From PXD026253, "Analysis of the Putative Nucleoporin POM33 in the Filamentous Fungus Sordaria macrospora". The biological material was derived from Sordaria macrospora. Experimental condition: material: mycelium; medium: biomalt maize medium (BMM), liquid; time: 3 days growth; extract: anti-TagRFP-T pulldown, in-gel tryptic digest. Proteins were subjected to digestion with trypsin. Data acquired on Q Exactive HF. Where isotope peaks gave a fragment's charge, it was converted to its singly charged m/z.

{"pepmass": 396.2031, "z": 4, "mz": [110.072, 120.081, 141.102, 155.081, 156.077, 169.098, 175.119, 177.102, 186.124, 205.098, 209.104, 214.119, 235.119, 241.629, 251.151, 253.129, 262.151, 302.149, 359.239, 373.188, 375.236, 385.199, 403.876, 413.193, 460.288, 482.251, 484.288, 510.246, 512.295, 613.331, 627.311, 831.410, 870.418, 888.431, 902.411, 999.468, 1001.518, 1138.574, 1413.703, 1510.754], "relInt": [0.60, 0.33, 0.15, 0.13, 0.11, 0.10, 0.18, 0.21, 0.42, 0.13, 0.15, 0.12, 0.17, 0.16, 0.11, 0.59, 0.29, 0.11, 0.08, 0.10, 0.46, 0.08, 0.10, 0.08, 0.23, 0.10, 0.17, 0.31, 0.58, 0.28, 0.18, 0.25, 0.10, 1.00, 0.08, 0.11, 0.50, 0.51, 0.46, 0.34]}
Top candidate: APGFAHLGGFDHLSR
How sure: 0.99
Modifications: none | Elemental formula: C72H104N22O19 | Calculated mass: 1580.7848 Da | Share of listed intensity explained: 72% | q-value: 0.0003 | Source protein: NADH-quinone oxidoreductase subunit D domain-containing protein (SMACR_05824, A0A8S8ZMT9) | Species: Sordaria macrospora | Neutral mass: 1580.783 Da
Fragment ions:
* 110.072 = H immonium
* 120.081 = F immonium
* 141.102 = a2
* 155.081 = int PG
* 169.098 = b2
* 175.119 = y1
* 177.102 = int GF-CO
* 205.098 = int GF
* 209.104 = int AH
* 251.151 = int HL
* 262.151 = y2
* 302.149 = int PGF
* 373.188 = b4
* 375.236 = y3
* 403.876 = y11+++
* 413.193 = int GFAH
* 510.246 = int PGFAH
* 512.295 = y4
* 831.410 = y7
* 870.418 = y8-H2O
* 888.431 = y8
* 1001.518 = y9
* 1138.574 = y10
* 1413.703 = y13
* 1510.754 = y14